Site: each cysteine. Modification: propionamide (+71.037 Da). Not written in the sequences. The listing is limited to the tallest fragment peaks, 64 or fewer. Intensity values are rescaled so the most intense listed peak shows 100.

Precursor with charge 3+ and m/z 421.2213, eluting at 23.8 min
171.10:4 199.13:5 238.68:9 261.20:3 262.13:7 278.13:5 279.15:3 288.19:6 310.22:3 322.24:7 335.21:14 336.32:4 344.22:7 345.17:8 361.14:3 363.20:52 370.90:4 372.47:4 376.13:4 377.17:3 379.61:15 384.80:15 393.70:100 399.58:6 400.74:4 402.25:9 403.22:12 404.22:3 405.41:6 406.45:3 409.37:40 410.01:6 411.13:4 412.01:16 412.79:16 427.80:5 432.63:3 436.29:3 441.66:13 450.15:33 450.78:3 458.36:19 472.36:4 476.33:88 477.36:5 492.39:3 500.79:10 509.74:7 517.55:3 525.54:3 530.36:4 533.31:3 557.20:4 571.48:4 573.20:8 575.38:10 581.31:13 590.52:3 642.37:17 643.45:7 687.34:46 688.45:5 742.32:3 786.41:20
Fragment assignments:
m/z 262.13: y2
m/z 363.20: y3
m/z 476.33: y4
m/z 238.68: y4 2+
m/z 575.38: y5
m/z 288.19: y5 2+
m/z 472.36: b4
m/z 573.20: b5
m/z 687.34: b6
m/z 344.22: b6 2+
m/z 786.41: b7
m/z 393.70: b7 2+
m/z 450.15: b8 2+
m/z 500.79: b9 2+
m/z 458.36: y4-H2O
m/z 335.21: b6-H2O 2+
m/z 384.80: b7-H2O 2+
m/z 477.36: y4 isotope
m/z 688.45: b6 isotope
Matches:
1) REDATNVLTSR (prob. 99%)
Precursor error: -0.1 ppm
Explained intensity: 60%
Backbone bonds with an ion: 6 of 10
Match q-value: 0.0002
Precursor neutral mass: 1260.642 Da

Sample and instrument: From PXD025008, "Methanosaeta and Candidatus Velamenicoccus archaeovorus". Differential ultracentrifugation (10 000 S and 100 S), protein extraction, SDS-PAGE with 10 slices per lane, in-gel trypsin digestion, C18 ZipTip cleanup, Easy-nLC II nano-HPLC with LTQ Orbitrap Velos MS/MS. Sample conditions: run type: fraction series; organism: Methanosaeta and Candidatus Velamenicoccus archaeovorus (enrichment culture); material: cells; medium: methanogenic medium with limonene as carbon source; extract: 10 000 S pellet (10kS cells); fraction: gel slice 02. Peptides were produced with trypsin as the protease. The peptide ions were fragmented by CID; the mass spectrometer was LTQ Orbitrap Velos. Fragment m/z values are accurate only to about 0.5.